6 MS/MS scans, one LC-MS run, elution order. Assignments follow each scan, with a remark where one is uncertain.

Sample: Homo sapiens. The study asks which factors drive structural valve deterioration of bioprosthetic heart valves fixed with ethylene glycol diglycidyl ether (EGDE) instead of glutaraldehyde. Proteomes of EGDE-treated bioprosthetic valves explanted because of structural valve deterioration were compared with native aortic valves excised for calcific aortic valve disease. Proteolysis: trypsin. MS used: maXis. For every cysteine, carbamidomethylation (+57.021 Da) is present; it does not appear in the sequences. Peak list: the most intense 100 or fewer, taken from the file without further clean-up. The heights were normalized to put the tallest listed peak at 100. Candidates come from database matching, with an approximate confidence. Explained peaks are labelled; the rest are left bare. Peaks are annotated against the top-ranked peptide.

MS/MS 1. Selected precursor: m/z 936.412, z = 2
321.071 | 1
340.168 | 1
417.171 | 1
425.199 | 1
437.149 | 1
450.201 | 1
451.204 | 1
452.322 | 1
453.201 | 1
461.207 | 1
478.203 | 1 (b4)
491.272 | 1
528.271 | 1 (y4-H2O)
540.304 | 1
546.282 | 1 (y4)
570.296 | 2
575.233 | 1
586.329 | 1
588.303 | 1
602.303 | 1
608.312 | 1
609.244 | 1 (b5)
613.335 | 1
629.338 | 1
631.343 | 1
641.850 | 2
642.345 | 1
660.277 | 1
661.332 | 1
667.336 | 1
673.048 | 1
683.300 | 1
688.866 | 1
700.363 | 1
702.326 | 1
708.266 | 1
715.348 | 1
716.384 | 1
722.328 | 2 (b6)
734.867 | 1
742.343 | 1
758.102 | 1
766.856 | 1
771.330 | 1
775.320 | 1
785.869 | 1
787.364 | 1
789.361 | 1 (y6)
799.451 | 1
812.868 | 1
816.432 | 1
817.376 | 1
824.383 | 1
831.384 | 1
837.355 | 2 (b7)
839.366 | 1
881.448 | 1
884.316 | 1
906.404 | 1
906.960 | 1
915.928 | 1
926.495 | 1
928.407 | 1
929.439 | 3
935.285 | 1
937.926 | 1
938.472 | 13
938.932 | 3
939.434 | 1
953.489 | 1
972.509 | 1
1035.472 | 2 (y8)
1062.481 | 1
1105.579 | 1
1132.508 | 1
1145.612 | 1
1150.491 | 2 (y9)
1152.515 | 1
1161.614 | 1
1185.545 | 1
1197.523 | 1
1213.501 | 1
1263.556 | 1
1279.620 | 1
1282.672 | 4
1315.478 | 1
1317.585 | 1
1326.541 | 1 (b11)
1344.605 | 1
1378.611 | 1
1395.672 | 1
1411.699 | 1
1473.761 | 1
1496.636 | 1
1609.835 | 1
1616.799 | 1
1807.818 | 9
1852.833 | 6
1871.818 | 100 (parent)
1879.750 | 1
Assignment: [Gln->pyro-Glu]-QQTHMLDVM[Oxidation]QDHFSR, strong

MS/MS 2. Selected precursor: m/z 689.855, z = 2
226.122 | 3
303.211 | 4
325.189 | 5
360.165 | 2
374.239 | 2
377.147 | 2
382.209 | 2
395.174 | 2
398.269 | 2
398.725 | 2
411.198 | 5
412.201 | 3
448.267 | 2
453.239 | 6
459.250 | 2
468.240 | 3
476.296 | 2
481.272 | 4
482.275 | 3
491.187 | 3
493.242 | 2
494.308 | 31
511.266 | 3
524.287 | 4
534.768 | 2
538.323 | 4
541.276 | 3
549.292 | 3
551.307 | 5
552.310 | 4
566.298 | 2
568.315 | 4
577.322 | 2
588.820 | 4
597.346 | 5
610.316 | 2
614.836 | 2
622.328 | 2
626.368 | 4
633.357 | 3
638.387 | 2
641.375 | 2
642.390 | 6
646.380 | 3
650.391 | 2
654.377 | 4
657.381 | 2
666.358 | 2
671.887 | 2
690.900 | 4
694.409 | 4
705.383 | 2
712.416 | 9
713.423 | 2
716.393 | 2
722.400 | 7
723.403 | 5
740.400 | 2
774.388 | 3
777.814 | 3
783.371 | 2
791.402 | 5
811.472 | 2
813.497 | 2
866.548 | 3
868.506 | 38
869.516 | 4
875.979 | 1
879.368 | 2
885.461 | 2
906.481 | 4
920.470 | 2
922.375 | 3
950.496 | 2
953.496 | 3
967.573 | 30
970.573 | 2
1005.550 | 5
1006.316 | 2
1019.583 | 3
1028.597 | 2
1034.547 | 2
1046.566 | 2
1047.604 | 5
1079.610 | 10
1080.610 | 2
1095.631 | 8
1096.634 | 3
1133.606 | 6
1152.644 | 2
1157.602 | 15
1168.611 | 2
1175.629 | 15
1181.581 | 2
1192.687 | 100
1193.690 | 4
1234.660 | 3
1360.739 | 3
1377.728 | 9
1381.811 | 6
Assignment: no confident match
Some peaks fit a peptide that may have been co-isolated: ANPQVGVAFPHIK (2+, m/z 689.39): 411.198 = b4 | 494.308 = y4 | 641.375 = y5 | 666.358 = b7 | 712.416 = y6 | 868.506 = y8 | 967.573 = y9 | 1095.631 = y10 | 1192.687 = y11

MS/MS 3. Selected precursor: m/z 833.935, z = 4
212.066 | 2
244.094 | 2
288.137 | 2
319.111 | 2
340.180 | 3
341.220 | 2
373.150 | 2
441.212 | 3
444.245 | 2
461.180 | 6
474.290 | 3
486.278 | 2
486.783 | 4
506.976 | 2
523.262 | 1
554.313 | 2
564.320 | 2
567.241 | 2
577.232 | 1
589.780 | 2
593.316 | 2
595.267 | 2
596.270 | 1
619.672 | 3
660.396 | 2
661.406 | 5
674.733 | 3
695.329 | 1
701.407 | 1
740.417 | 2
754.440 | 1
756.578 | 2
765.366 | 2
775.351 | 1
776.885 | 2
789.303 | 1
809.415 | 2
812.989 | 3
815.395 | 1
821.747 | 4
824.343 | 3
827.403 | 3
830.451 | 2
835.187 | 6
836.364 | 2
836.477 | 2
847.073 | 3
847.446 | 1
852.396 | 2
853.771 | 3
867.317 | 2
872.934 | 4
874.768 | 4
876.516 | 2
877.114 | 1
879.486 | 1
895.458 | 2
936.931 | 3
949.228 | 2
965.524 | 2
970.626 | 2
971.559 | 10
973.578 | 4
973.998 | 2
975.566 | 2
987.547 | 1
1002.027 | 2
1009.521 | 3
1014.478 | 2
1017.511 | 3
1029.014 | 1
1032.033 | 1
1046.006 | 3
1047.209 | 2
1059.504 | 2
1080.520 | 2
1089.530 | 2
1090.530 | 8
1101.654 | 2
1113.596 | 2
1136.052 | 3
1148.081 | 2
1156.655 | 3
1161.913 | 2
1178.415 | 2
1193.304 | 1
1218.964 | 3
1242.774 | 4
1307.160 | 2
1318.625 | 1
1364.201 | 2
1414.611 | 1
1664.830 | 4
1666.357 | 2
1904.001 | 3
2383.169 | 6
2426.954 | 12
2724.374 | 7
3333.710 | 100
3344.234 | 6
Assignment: unknown

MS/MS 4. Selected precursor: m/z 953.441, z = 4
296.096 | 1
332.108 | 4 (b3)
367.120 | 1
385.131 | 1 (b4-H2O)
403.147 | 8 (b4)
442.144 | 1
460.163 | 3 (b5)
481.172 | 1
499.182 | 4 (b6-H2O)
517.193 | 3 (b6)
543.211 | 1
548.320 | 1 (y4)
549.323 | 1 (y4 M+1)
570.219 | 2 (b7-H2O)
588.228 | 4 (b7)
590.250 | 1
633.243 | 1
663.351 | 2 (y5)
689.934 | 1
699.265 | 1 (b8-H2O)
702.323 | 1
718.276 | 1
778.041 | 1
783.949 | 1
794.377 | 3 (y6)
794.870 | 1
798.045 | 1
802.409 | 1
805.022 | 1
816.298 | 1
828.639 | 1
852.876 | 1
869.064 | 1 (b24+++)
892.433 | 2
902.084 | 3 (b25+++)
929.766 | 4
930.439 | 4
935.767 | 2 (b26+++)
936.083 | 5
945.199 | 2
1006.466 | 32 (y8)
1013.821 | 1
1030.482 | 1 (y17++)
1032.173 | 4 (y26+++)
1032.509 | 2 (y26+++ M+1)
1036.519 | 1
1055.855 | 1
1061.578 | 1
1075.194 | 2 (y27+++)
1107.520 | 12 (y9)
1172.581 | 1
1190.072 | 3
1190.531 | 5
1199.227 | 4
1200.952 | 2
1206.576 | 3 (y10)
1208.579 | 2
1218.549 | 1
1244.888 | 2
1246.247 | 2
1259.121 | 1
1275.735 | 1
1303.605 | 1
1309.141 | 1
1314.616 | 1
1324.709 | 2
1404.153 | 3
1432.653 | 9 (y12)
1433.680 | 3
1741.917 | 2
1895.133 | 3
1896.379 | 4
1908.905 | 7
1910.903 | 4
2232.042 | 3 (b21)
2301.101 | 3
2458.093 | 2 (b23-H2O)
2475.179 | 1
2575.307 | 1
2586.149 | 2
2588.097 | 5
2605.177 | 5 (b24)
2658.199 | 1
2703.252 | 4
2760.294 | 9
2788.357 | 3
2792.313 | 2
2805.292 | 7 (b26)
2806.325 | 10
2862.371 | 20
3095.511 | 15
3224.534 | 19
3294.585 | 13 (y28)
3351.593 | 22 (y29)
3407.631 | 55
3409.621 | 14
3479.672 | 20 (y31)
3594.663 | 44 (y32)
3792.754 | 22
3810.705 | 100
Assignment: SEDAGGAEGETPHMLLRPHVFM[Oxidation]PEVTPDMDYLPR, strong / SEDAGGAEGETPHM[Oxidation]LLRPHVFMPEVTPDMDYLPR, very weak

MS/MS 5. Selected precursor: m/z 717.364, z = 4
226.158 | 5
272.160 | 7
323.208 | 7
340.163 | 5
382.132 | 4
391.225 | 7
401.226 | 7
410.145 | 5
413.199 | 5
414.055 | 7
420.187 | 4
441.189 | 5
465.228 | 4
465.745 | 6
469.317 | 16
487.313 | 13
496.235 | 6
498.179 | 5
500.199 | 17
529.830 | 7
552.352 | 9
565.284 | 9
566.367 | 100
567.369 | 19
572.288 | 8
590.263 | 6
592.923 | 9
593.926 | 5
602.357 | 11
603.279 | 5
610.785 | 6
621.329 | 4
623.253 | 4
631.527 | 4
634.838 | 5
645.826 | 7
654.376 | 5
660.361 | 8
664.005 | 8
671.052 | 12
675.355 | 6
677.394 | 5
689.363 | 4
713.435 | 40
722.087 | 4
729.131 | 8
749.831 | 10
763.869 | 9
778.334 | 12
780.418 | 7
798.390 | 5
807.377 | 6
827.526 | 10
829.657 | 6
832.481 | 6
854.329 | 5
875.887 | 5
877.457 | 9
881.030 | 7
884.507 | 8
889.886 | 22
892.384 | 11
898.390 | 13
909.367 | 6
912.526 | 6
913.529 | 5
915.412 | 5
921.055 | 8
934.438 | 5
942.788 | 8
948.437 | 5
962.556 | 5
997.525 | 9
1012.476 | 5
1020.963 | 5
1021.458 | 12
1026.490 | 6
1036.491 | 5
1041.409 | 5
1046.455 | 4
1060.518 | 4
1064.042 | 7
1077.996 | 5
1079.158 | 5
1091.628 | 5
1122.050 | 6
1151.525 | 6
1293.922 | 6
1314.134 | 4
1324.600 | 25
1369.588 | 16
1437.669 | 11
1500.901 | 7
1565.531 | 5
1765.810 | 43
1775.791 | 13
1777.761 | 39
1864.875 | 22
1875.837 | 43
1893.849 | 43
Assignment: not identified

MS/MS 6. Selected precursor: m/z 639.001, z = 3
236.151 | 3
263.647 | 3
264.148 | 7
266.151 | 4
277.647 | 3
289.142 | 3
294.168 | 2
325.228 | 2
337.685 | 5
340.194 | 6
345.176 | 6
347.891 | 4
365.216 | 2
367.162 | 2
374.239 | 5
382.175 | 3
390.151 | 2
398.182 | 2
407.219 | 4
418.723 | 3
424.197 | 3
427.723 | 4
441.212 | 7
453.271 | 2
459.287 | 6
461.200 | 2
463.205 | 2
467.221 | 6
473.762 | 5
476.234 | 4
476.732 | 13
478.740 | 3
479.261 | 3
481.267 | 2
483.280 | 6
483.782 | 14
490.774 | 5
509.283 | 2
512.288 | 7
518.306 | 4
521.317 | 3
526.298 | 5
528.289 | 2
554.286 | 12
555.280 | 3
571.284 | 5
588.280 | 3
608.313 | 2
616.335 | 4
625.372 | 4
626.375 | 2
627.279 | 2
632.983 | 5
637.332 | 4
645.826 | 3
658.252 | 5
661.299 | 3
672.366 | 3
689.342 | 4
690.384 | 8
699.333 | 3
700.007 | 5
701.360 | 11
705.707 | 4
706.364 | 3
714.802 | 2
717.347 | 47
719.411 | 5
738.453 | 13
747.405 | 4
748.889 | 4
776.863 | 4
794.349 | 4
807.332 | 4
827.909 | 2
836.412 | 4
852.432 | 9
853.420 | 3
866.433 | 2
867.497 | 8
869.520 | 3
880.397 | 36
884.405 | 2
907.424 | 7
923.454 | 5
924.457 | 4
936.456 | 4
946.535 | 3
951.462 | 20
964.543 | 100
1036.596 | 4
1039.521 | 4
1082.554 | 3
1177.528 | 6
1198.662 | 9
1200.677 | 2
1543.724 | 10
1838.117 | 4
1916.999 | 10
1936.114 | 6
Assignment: not identified